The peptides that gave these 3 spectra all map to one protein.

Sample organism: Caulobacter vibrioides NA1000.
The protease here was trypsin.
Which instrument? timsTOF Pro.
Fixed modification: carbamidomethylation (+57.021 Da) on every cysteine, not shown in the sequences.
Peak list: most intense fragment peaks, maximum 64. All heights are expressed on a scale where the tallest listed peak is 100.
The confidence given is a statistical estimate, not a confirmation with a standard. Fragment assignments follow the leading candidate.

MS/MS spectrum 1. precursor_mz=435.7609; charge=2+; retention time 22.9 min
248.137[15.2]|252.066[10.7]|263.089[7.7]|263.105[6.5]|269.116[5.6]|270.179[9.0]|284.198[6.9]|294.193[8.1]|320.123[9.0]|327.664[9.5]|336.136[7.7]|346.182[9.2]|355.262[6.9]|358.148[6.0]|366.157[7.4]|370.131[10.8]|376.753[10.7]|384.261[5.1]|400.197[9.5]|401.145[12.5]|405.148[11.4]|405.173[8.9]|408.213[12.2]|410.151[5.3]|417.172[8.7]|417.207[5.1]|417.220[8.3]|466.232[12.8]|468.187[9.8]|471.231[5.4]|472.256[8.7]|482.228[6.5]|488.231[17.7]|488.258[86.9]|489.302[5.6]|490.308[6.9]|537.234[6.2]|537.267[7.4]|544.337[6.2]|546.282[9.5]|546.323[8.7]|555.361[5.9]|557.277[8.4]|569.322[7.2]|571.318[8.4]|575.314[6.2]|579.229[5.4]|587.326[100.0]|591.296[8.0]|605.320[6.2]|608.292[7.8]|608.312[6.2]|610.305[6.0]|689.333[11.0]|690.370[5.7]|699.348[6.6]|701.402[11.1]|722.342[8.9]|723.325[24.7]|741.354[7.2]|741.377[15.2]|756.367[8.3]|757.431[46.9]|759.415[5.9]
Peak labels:
ion	m/z
y3 +NGR	346.182
y4 +A	417.220
y5 +A	488.258
y6 +V	587.326
y8 +GL	757.431
b3 +LGL	284.198
y4-NH3	400.197
y5-NH3	471.231
int(GLV)	270.179
Candidates:
- LGLVAANGR: near certain, 99%

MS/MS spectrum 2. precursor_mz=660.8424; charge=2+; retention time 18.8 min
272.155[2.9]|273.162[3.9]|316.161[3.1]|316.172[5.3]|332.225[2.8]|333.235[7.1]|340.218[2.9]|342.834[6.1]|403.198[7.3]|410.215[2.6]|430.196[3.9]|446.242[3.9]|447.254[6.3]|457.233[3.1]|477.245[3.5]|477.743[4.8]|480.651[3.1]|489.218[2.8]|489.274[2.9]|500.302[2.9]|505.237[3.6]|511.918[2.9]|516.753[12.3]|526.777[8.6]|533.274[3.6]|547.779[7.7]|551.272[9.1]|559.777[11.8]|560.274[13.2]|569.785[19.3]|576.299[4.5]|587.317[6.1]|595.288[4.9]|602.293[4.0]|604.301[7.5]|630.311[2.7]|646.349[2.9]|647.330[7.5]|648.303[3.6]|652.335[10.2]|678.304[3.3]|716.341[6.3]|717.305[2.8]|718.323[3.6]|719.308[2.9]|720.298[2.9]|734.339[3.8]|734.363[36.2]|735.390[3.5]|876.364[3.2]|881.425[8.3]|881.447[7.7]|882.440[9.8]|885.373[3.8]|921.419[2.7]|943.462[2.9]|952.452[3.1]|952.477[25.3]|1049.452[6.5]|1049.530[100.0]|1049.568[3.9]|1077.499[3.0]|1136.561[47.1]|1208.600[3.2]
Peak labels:
ion	m/z
y3 +KGK	332.225
y4 +D	447.254
y5 +E	576.299
y6 +A	647.330
y7 +S	734.363
y8 +F	881.425
y9 +A	952.477
y10 +P	1049.530
y11 +S	1136.561
y12^2 +A	604.301
b3 +IAS	272.155
b6 +PAF	587.317
y6-NH3	630.311
y10-NH3^2	516.753
y11-H2O^2	559.777
y11-NH3^2	560.274
y12-H2O^2	595.288
p-NH3^2	652.335
int(SPAF)	403.198
Candidates:
- IASPAFSAEDKGK: near certain, 99%

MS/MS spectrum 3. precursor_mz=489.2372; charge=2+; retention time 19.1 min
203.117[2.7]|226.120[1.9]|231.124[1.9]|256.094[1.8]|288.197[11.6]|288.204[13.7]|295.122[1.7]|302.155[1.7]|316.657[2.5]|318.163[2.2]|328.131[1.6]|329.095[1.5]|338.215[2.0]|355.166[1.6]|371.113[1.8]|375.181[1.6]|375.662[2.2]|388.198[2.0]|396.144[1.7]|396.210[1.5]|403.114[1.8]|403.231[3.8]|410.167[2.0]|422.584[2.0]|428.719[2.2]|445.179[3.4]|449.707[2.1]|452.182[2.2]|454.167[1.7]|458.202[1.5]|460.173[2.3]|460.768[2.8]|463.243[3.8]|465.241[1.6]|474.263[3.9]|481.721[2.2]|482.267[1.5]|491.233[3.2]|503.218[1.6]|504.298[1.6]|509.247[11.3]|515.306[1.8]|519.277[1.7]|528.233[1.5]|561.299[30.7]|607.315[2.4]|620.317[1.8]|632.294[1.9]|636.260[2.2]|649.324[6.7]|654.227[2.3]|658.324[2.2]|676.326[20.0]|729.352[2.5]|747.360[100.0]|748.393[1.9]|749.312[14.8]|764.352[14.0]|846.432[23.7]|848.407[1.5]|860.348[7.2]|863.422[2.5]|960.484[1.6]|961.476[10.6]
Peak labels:
ion	m/z
y2 +LR	288.204
y3 +D	403.231
y4 +A	474.263
y5 +S	561.299
y6 +D	676.326
y7 +A	747.360
y8 +V	846.432
b3 +MVA	302.155
y6-H2O	658.324
y7-H2O	729.352
a2	203.117
Candidates:
- MVADSADLR: near certain, 99%

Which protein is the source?
ATP synthase subunit delta (atpH, B8H5I3).

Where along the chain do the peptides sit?
MVADSADLR (41-49), IASPAFSAEDKGK (52-64), LGLVAANGR (83-91).

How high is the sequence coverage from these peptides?
They cover 17% of the protein, 31 of its 184 residues.